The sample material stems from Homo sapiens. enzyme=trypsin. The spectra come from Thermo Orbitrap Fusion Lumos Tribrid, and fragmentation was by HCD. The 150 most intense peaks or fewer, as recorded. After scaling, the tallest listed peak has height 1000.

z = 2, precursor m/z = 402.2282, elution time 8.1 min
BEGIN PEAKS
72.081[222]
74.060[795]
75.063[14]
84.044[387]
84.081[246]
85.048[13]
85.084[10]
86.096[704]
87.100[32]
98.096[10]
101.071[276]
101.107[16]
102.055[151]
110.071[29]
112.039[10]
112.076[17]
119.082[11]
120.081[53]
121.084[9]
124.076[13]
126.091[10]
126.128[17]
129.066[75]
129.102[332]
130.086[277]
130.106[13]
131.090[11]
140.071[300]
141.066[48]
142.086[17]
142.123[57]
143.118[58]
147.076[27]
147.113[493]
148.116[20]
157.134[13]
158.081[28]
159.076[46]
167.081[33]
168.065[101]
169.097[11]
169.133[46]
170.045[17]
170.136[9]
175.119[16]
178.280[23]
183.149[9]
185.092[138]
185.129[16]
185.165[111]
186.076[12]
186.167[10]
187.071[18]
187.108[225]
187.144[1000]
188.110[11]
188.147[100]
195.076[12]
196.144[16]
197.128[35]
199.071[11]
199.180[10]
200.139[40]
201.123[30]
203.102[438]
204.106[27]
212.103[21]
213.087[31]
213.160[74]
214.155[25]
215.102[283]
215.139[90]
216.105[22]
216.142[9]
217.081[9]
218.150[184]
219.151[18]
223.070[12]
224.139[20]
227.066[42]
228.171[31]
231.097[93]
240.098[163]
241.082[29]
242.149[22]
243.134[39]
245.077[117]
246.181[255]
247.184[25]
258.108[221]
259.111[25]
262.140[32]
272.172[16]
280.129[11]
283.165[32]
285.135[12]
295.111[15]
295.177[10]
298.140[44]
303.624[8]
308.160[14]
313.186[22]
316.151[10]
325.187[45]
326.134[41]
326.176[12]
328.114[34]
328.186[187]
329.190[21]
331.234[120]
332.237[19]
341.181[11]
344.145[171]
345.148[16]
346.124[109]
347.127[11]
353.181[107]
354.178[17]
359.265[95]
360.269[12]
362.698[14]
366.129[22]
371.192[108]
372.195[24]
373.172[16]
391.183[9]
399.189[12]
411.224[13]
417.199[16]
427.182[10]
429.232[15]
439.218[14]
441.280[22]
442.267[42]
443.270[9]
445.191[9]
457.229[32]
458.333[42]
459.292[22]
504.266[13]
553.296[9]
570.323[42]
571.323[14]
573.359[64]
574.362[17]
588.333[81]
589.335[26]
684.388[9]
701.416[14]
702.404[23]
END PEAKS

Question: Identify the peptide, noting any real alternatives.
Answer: TEDVLVK
Probability: 0.99
Alternative assignments: none in contention

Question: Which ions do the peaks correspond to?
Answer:
147.113: y1 +K
246.181: y2 +V
359.265: y3 +L
458.333: y4 +V
573.359: y5 +D
702.404: y6 +E
231.097: b2 +TE
346.124: b3 +D
445.191: b4 +V
129.102: y1-H2O
130.086: y1-NH3
228.171: y2-H2O
684.388: y6-H2O
213.087: b2-H2O
328.114: b3-H2O
427.182: b4-H2O
74.060: a1
203.102: a2
417.199: a4
326.134: internal EDV-H2O
328.186: internal DVL
344.145: internal EDV
457.229: internal EDVL
72.081: immonium V
84.044: immonium E-H2O
84.081: immonium K-NH3
86.096: immonium L/I
101.107: immonium K
102.055: immonium E
75.063: a1+i
85.048: immonium E-H2O+i
85.084: immonium K-NH3+i
87.100: immonium L/I+i
130.106: y1-H2O+i
131.090: y1-NH3+i
148.116: y1+i
204.106: a2+i
247.184: y2+i
329.190: internal DVL+i
345.148: internal EDV+i
347.127: b3+i
360.269: y3+i
574.362: y5+i

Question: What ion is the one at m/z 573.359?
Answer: The identity of the m/z 573.359 peak is y5: the last 5 residues (DVLVK), charge 1+.

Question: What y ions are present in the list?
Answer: y1, y2, y3, y4, y5 and y6.

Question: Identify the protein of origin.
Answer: Zinc finger protein 382 (ZNF382, Q96SR6), residues 83 to 89 (shared; other genes: 1).

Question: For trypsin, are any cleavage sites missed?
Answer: Missed cleavages: none.